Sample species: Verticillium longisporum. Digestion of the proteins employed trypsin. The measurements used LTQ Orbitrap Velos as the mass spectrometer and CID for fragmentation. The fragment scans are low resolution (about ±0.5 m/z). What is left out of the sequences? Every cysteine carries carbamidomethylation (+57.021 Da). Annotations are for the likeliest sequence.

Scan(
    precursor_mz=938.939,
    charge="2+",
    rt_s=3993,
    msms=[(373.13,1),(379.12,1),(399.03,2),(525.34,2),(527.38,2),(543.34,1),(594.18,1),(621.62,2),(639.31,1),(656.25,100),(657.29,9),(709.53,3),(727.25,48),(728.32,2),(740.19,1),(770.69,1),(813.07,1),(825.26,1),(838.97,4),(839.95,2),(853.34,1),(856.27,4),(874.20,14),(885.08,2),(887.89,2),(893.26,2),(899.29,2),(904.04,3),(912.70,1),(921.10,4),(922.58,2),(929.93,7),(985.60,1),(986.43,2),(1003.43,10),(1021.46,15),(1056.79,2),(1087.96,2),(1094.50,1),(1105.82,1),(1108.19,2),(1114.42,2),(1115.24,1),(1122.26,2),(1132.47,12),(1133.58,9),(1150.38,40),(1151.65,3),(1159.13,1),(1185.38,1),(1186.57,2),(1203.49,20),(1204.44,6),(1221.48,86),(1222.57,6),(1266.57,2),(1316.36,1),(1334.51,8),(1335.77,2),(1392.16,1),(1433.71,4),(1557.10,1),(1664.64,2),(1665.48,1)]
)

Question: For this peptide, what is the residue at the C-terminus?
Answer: Residue: histidine (H).

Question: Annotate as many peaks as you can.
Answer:
656.25 y5 or b6
709.53 b7-H2O
727.25 y6 or b7
874.20 y7
929.93 p-H2O++
1003.43 b9
1021.46 y8
1132.47 b10-H2O or y9-H2O
1150.38 y9
1203.49 b11-H2O or y10-H2O
1221.48 y10 or b11
1334.51 y11
1433.71 y12

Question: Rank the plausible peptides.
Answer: TNDLVLAEFFAPWCGH
Probability correct: 0.99

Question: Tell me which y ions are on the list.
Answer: y7, y8, y9, y11 and y12.